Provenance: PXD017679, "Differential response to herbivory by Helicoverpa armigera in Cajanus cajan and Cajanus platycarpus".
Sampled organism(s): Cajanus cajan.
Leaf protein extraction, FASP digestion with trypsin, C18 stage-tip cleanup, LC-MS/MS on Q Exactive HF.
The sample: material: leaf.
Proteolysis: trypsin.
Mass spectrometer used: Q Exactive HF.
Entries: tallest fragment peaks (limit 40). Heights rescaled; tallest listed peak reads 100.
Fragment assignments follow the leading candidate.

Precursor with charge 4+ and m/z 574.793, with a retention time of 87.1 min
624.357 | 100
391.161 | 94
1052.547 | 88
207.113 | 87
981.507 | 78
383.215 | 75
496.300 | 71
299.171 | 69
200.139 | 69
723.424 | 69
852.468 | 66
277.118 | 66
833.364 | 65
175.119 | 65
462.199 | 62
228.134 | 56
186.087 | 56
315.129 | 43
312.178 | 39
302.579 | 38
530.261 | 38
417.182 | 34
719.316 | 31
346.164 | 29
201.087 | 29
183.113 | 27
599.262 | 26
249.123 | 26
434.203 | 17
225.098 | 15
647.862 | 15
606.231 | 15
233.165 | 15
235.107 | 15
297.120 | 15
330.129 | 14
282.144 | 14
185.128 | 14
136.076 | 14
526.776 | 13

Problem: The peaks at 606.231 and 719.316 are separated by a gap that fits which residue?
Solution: The difference is 113.085, which corresponds to leucine or isoleucine (L/I), residue mass 113.084.

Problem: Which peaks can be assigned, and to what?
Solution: {"175.12": "y1", "185.13": "internal LA", "186.09": "internal AN", "200.14": "internal LN-CO", "201.09": "internal AE", "207.11": "a2", "225.10": "internal SH", "228.13": "internal LN", "235.11": "b2", "299.17": "internal NLA", "312.18": "y2", "330.13": "internal AEE", "383.22": "y3", "417.18": "b7++", "496.30": "y4", "526.78": "y9++", "606.23": "b5", "624.36": "y5", "719.32": "b6", "723.42": "y6", "833.36": "b7", "852.47": "y7", "981.51": "y8", "1052.55": "y9"}

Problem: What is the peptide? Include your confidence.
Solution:
1. SFSHM(ox)LNLANLAEEVQIAHR (very strong)

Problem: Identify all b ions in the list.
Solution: b2, b5, b6 and b7.